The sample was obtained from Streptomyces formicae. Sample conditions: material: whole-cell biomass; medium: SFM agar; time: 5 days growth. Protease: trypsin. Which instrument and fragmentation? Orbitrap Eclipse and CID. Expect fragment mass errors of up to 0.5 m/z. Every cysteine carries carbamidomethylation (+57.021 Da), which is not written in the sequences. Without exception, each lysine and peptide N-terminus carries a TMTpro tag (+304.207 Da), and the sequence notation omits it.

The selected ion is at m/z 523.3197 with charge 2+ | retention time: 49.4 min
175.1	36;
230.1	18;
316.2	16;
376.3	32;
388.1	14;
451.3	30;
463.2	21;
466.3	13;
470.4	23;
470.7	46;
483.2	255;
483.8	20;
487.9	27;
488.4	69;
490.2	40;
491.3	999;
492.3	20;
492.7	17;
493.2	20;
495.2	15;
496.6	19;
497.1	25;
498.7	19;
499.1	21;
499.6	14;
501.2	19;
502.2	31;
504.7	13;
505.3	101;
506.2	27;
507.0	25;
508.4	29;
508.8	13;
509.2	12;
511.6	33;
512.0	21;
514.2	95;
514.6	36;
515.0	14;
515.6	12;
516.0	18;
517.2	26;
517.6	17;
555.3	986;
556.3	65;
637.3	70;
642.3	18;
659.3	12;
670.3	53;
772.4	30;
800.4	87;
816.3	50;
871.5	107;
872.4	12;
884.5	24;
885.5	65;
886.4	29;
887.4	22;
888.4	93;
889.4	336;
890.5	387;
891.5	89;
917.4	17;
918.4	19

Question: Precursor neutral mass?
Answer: The calculation (m/z − 1.00728) × 2 returns 1044.625 Da.

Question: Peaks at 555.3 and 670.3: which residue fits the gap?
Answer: Gap of 115.0 observed, consistent with residue mass 115.0 for aspartate (D).

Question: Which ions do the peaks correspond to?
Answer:
- y1, 175.1
- b1, 376.3
- a2, 463.2
- b2, 491.3
- b2 iso1, 492.3
- prec-18^2, 514.2
- y5, 555.3
- y5 iso1, 556.3
- b4, 659.3
- y6, 670.3
- b5, 772.4
- b6, 871.5
- b6 iso1, 872.4

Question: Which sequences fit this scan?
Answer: ADPALVR 99%

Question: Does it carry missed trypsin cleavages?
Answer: No missed cleavages.